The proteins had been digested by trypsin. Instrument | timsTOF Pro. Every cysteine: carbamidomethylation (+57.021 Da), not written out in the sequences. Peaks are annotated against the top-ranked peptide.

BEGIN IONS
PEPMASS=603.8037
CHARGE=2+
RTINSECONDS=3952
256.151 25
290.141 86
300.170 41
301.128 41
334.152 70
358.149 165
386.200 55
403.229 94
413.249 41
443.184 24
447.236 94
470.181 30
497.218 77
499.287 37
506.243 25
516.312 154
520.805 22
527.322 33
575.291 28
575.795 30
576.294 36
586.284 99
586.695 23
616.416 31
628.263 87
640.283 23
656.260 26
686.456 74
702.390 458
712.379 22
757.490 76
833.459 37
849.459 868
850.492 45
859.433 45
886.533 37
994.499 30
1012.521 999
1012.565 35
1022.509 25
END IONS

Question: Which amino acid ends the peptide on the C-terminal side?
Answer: Arginine, written R.

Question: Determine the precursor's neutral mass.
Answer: From (m/z − 1.00728) × 2 we get 1205.593 Da.

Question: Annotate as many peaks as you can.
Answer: 290.14 y2; 300.17 internal-WI; 301.13 internal-HY; 334.15 internal-FW; 358.15 b3; 386.20 y3-NH3; 403.23 y3; 447.24 internal-FWI; 497.22 internal-YFW; 499.29 y4-NH3; 516.31 y4; 575.29 y8²⁺; 575.80 y8²⁺+i; 576.29 y8²⁺+2i; 702.39 y5; 849.46 y6; 1012.52 y7

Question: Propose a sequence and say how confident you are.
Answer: GHYFWILDR [near certain]

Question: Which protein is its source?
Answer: Proteoglycan 4b (prg4b, A0A8D0D7H1, Sander lucioperca), residues 544 to 552.

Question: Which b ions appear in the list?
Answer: b3.

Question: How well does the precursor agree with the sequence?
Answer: By calculation the m/z is 603.8064, which means an error of -4.4 ppm.

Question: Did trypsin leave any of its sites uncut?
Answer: Zero missed sites.